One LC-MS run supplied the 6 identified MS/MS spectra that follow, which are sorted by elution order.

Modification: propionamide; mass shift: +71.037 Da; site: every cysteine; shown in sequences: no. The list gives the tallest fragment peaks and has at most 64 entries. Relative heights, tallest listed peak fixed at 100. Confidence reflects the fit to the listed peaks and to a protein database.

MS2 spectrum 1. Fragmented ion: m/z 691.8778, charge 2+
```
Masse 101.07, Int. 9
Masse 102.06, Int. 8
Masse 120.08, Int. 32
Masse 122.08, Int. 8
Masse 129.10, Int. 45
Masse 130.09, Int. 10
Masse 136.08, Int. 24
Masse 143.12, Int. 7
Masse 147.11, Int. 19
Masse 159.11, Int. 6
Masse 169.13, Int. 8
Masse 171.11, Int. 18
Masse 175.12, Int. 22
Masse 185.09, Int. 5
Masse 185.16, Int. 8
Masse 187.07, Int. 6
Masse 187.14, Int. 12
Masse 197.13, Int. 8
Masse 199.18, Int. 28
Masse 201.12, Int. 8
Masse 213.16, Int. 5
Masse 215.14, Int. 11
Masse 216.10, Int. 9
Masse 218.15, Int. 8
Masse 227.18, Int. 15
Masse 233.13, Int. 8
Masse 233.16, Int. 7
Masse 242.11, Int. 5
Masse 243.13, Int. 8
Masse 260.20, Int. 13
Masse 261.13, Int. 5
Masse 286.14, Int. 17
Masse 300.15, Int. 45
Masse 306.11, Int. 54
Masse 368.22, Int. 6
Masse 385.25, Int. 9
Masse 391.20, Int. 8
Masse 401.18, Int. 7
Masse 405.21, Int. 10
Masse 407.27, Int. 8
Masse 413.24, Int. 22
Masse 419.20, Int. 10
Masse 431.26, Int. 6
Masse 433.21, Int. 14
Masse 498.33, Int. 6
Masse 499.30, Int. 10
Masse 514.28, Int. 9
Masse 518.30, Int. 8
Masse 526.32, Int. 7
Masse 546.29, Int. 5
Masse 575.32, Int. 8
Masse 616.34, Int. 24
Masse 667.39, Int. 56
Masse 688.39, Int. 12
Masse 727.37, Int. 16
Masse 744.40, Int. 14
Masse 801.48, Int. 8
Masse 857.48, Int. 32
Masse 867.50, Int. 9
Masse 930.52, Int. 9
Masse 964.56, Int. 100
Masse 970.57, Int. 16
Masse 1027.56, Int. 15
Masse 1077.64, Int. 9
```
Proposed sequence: TGM(ox)LPSLPAPVQR (high)
PTMs: oxidation on M3
Matched peaks: 101.07 is Imm-Q, 175.12 is y1, 242.11 is b3-CH4SO, 306.11 is b3, 391.20 is a4, 401.18 is b4-H2O, 419.20 is b4, 499.30 is y4, 667.39 is y6, 867.50 is y8, 964.56 is y9, 1077.64 is y10

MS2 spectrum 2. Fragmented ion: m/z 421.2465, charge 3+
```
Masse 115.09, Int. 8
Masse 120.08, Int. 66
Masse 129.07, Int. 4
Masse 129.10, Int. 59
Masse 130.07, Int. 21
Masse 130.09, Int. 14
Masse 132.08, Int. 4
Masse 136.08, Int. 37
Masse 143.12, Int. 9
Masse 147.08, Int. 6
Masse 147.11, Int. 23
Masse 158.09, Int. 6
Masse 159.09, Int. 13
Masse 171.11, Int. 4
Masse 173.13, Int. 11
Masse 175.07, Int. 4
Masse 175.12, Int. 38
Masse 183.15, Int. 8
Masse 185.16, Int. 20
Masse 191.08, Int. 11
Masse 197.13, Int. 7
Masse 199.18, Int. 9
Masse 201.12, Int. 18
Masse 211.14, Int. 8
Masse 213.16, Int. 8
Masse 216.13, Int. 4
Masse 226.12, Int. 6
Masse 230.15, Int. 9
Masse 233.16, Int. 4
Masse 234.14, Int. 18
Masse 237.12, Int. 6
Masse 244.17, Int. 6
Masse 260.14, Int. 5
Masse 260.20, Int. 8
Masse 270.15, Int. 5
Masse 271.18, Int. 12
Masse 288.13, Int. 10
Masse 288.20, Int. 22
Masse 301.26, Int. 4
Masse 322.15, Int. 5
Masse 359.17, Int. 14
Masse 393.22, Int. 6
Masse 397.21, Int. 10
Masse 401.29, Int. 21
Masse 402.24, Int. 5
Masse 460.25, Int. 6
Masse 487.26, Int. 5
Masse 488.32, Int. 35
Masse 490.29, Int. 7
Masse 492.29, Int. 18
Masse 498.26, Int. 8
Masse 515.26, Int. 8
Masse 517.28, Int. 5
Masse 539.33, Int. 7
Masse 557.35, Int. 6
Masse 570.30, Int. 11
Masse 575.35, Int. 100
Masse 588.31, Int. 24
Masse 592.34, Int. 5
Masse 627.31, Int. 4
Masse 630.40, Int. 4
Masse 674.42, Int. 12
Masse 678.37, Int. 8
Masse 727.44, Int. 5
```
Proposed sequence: TKTWAVSSILR (high)
PTMs: none
Matched peaks: 158.09 is y1-NH3, 159.09 is Imm-W, 175.12 is y1, 230.15 is b2, 271.18 is y2-NH3, 288.20 is y2, 359.17 is TWA internal, 401.29 is y3, 487.26 is KTWA internal, 488.32 is y4, 517.28 is b4, 570.30 is b5-H2O, 575.35 is y5, 588.31 is b5, 674.42 is y6, 727.44 is y7-H2O

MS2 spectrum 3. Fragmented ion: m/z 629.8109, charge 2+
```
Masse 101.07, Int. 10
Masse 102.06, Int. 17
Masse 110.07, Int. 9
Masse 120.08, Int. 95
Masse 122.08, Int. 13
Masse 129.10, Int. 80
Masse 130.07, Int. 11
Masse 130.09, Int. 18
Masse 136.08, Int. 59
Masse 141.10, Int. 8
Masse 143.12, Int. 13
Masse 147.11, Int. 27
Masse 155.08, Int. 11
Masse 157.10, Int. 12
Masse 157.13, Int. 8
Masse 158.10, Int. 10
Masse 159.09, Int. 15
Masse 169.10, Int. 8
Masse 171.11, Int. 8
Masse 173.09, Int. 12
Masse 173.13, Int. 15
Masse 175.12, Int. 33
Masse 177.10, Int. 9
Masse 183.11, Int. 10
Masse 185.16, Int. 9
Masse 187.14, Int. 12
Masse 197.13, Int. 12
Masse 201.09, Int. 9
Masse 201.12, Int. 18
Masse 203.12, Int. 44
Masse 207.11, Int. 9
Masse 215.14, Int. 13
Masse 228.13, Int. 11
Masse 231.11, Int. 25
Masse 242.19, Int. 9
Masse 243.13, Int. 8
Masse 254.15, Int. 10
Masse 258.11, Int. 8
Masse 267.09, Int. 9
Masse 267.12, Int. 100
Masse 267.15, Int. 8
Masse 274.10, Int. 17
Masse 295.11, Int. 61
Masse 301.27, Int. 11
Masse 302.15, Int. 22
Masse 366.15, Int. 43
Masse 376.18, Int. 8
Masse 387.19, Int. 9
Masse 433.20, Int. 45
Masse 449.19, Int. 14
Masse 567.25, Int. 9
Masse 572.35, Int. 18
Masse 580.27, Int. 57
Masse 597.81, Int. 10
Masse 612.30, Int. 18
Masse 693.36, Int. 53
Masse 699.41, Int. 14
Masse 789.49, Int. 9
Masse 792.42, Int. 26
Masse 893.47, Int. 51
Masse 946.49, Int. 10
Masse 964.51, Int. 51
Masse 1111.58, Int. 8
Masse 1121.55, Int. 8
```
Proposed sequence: M(ox)FATVLFGNDK (high)
PTMs: oxidation on M1
Matched peaks: 120.08 is Imm-F, 129.10 is y1-H2O, 130.09 is y1-NH3, 147.11 is y1, 155.08 is AT-H2O internal, 173.09 is AT internal, 173.13 is TV-CO internal, 183.11 is TV-H2O internal, 201.12 is TV internal, 231.11 is b2-CH4SO, 267.12 is a2, 295.11 is b2, 302.15 is b3-CH4SO, 366.15 is b3, 376.18 is y3, 433.20 is y4, 449.19 is b4-H2O, 580.27 is y5, 597.81 is prec-CH4SO^2, 693.36 is y6, 792.42 is y7, 893.47 is y8, 946.49 is y9-H2O, 964.51 is y9, 1111.58 is y10

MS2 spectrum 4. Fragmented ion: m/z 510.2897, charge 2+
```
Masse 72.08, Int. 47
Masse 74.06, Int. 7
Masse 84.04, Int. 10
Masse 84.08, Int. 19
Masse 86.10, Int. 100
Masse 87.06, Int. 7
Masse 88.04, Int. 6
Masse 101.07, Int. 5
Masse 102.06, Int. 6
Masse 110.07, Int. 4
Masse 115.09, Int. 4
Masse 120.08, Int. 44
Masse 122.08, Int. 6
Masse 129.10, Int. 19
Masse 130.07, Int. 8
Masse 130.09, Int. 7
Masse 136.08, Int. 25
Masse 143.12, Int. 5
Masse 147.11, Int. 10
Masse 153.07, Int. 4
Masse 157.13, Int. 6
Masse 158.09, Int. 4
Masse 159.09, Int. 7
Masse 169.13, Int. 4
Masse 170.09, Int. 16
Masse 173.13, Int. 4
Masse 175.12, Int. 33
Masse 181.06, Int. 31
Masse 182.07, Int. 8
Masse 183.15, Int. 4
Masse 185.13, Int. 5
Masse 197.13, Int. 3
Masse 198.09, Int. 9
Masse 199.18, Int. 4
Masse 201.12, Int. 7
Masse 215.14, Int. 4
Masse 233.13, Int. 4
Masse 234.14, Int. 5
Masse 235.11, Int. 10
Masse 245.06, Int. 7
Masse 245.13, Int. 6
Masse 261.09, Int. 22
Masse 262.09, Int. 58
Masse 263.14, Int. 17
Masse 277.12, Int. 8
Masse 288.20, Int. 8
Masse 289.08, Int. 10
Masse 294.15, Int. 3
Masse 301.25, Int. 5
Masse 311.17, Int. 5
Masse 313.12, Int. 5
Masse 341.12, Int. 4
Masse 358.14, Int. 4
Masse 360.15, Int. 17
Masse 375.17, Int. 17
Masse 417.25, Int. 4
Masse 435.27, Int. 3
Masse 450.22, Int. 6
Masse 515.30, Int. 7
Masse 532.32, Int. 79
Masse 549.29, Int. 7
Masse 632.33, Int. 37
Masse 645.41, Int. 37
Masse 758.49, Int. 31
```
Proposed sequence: NM(ox)LLPFIR (high)
PTMs: oxidation on M2
Matched peaks: 86.10 is Imm-L/I, 87.06 is a1, 120.08 is Imm-F, 158.09 is y1-NH3, 175.12 is y1, 198.09 is b2-CH4SO, 245.06 is b2-NH3, 245.13 is PF internal, 262.09 is b2, 288.20 is y2, 311.17 is b3-CH4SO, 358.14 is b3-NH3, 375.17 is b3, 435.27 is y3, 515.30 is y4-NH3, 532.32 is y4, 645.41 is y5, 758.49 is y6

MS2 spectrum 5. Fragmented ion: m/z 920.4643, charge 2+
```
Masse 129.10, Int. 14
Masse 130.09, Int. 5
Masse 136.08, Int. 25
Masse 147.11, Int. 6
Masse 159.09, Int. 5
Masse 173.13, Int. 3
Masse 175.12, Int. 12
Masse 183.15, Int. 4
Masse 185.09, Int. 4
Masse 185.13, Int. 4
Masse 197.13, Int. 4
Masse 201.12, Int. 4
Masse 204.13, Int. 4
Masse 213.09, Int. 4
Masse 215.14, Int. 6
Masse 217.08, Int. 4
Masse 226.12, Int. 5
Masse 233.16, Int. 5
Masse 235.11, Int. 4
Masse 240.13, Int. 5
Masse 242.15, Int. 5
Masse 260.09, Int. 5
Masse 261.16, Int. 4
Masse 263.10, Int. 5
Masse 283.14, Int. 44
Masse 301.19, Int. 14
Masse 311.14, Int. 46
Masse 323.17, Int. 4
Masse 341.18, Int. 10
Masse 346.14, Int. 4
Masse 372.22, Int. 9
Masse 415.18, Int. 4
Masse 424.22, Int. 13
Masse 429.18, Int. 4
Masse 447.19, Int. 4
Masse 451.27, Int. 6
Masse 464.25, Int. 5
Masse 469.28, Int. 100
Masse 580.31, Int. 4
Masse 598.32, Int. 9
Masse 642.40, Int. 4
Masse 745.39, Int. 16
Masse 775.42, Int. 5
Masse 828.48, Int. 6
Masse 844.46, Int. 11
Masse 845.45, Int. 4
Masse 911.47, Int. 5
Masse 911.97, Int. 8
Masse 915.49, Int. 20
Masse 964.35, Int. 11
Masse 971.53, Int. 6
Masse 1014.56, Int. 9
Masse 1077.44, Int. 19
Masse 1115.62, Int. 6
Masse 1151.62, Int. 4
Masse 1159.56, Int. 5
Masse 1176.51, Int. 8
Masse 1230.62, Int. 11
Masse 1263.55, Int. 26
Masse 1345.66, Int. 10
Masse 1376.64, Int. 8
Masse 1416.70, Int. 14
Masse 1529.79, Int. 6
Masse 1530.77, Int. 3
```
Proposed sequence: YFLADDTVAVFEPPQK (high)
PTMs: none
Matched peaks: 129.10 is y1-H2O, 130.09 is y1-NH3, 136.08 is Imm-Y, 147.11 is y1, 173.13 is TV-CO internal, 185.13 is LA internal, 201.12 is TV internal, 217.08 is DT internal, 226.12 is PQ internal, 233.16 is FL-CO internal, 261.16 is FL internal, 283.14 is a2, 311.14 is b2, 323.17 is PPQ internal, 372.22 is y3, 415.18 is LADD internal, 424.22 is b3, 451.27 is y4-H2O, 469.28 is y4, 580.31 is y5-H2O, 598.32 is y5, 745.39 is y6, 844.46 is y7, 915.49 is y8, 1014.56 is y9, 1115.62 is y10, 1345.66 is y12, 1416.70 is y13, 1529.79 is y14

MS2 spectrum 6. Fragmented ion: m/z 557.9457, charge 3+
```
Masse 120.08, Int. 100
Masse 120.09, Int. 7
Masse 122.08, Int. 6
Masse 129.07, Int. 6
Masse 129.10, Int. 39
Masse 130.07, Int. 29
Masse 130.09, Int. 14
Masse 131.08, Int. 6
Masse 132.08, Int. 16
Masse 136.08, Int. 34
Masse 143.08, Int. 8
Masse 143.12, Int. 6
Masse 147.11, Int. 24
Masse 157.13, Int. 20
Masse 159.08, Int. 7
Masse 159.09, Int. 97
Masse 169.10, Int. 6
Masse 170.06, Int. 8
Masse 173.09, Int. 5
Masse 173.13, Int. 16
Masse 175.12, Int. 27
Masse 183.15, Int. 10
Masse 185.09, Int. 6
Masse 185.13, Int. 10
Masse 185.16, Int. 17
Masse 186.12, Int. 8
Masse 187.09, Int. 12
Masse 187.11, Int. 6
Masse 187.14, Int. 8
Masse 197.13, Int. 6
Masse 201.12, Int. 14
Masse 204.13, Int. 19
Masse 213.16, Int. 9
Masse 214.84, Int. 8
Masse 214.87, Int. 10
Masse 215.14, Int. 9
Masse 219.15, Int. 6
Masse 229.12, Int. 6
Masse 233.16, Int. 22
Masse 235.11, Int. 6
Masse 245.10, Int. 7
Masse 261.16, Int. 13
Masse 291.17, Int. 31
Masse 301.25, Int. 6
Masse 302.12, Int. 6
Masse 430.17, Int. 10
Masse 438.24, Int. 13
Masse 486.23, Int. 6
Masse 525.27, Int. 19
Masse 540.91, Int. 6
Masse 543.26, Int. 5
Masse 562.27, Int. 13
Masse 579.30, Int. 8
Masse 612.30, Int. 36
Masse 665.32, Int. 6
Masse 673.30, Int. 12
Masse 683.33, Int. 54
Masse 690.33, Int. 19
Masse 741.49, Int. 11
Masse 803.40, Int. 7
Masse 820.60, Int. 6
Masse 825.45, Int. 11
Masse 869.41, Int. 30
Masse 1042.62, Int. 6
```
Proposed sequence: IFGPM(ox)QLWASSFSGK (high)
PTMs: oxidation on M5
Matched peaks: 120.08 is Imm-F, 129.10 is y1-H2O, 130.09 is y1-NH3, 131.08 is AS-CO internal, 147.11 is y1, 159.08 is AS internal, 159.09 is Imm-W, 186.12 is y2-H2O, 187.11 is y2-NH3, 204.13 is y2, 233.16 is a2, 235.11 is SF internal, 261.16 is b2, 291.17 is y3, 302.12 is GPM(ox) internal, 430.17 is GPM(ox)Q internal, 438.24 is y4, 525.27 is y5, 562.27 is b5, 612.30 is y6, 665.32 is y7-H2O, 673.30 is b6-NH3, 683.33 is y7, 690.33 is b6, 803.40 is b7, 869.41 is y8

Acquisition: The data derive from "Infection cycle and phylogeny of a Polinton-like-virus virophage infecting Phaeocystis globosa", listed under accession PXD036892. The study isolates and characterises a virophage (PgVV-14T) that co-infects the alga Phaeocystis globosa together with the giant virus PgV-14T. Proteomics was done on purified viral particles, a virophage-only lysate, and infected versus control cells at early, middle and late infection (4, 6 and 8 h). The sample: method: Q Exactive HF. Enzymatic digestion was performed using trypsin. The peptide ions were fragmented by HCD.